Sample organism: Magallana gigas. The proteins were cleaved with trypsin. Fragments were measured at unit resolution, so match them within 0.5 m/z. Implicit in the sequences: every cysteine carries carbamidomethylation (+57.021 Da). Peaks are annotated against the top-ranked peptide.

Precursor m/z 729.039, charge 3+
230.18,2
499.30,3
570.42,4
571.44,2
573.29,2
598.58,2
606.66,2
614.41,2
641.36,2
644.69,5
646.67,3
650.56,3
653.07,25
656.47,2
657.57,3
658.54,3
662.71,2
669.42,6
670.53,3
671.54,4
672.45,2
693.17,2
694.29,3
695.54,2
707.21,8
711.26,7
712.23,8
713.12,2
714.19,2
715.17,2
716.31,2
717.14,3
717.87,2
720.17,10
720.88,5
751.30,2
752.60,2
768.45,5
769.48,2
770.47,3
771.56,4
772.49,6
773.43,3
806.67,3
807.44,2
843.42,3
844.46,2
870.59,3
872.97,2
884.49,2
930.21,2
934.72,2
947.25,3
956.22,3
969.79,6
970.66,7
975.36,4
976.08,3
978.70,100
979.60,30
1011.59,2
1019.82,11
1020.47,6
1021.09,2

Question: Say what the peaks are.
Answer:
ion	m/z
y4	499.30
y5	570.42
b12^2+	653.07
y12^2+	658.54
y6	669.42
y6 iso1	670.53
y13-H2O^2+ or y13-NH3^2+	707.21
y7	768.45
y7 iso1	769.48
b8	870.59
y16^2+	872.97
y17^2+	930.21
b18^2+	956.22
y18^2+	978.70
b19^2+	1019.82

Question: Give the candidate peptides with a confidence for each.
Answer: {"TKPNSVQDMSESLVVASHQK": "confident"}

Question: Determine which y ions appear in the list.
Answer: y4, y5, y6, y7, y12, y16, y17 and y18.

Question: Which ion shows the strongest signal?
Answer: You are looking at y18^2+ at m/z 978.70, which corresponds to the last 18 residues (PNSVQDMSESLVVASHQK), charge 2+.